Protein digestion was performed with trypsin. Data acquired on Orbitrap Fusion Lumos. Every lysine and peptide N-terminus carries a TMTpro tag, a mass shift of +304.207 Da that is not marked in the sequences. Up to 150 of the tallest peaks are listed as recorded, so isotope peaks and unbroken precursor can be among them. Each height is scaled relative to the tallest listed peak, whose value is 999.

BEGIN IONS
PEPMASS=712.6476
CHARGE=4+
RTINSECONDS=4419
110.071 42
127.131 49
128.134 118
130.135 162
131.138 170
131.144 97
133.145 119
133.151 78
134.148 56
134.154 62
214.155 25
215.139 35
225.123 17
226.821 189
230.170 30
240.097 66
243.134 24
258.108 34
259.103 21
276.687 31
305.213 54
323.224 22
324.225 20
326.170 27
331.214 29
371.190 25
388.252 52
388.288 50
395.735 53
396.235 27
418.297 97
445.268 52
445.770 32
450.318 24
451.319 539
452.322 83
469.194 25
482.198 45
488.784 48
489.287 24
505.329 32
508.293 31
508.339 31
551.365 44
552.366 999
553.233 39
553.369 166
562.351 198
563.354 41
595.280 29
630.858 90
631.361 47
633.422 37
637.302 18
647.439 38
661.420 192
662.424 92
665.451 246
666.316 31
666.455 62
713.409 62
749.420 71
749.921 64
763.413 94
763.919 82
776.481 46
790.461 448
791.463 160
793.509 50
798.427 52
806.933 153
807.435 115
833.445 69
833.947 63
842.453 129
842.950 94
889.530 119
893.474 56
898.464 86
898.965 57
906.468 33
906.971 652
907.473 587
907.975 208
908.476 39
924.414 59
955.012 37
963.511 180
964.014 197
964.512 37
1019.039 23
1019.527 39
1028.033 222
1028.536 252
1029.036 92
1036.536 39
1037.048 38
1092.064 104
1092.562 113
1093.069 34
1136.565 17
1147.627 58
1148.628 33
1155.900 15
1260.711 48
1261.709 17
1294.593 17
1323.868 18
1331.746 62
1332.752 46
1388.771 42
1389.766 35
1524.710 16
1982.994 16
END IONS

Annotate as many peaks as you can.
552.366 y2
906.971 b16++
907.473 b16++ isotope
451.319 y1
790.461 b5
1028.536 b18++ isotope
665.451 y3
1028.033 b18++
907.975 b16++ 2nd isotope
562.351 b3
964.014 b17++ isotope
661.420 b4
963.511 b17++
131.138 reporter
553.369 y2 isotope
130.135 reporter
791.463 b5 isotope
806.933 b14++
842.453 b15++
133.145 reporter
889.530 b6
128.134 reporter
807.435 b14++ isotope
1092.562 b19++ isotope
1092.064 b19++
418.297 b1
131.144 reporter
842.950 b15++ isotope
763.413 b13++
1029.036 b18++ 2nd isotope
662.424 b4 isotope
898.464 b16-NH3++
452.322 y1 isotope
763.919 b13++ isotope
133.151 reporter
833.445 b15-H2O++
240.097 int EQ-H2O
833.947 b15-H2O++ isotope
1331.746 b11
134.154 reporter
666.455 y3 isotope
1147.627 b9
898.965 b16-NH3++ isotope
134.148 reporter
305.213 whole tag
388.252 y4-H2O++
798.427 b14-NH3++
793.509 y4
127.131 reporter
1260.711 b10
776.481 y4-NH3
1332.752 b11 isotope
1388.771 b12
110.071 imm(H)
563.354 b3 isotope
908.476 b16++ 3rd isotope
1019.527 b18-NH3++
647.439 y3-H2O
633.422 a4
964.512 b17++ 2nd isotope
215.139 int LT
1389.766 b12 isotope
1093.069 b19++ 2nd isotope
258.108 int EQ
1148.628 b9 isotope
505.329 b2
276.687 y2++
371.190 int IEQ
243.134 int EI
1019.039 b18-H2O++
259.103 int SGN
1261.709 b10 isotope
225.123 int EI-H2O

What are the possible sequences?
LSGVEVSGNLAGHSAEIEQLTK
How sure: confident